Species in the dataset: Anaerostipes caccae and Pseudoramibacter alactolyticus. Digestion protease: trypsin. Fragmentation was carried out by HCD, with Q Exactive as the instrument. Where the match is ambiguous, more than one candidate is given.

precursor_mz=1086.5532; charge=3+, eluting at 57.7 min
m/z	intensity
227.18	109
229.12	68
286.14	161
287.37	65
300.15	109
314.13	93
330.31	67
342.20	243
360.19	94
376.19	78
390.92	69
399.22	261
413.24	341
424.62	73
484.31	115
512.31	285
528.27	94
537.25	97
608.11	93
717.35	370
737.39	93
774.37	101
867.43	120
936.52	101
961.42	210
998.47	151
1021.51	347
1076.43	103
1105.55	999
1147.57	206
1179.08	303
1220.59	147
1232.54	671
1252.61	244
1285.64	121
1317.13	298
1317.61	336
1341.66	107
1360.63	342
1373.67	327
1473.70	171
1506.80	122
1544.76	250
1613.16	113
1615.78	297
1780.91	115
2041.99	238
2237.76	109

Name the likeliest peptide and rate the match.
LLDAVLEFM[Oxidation]PAPTDIAAIKGVDEDGNEIER [confident, 99%]

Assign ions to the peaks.
717.35 is y6; 961.42 is y8; 1232.54 is y11; 1360.63 is y12; 1473.70 is y13; 1544.76 is y14; 1615.78 is y15; 2041.99 is y19; 1021.51 is y19++; 1105.55 is y21++; 1179.08 is y22++; 1252.61 is y23++; 1317.13 is y24++; 1373.67 is y25++; 227.18 is b2; 342.20 is b3; 413.24 is b4; 512.31 is b5; 528.27 is y4-H2O; 1341.66 is y25-CH4SO++; 484.31 is a5; 229.12 is internal-LD; 286.14 is internal-DAV; 300.15 is internal-LDA; 314.13 is internal-PTD; 399.22 is internal-LDAV

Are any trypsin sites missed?
1 missed, following K19.

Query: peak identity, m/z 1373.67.
That peak, m/z 1373.67, is y25++: the last 25 residues (LEFMPAPTDIAAIKGVDEDGNEIER), charge 2+.

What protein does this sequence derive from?
Elongation factor G (fusA, B0MHE9, Anaerostipes caccae), residues 267 to 296.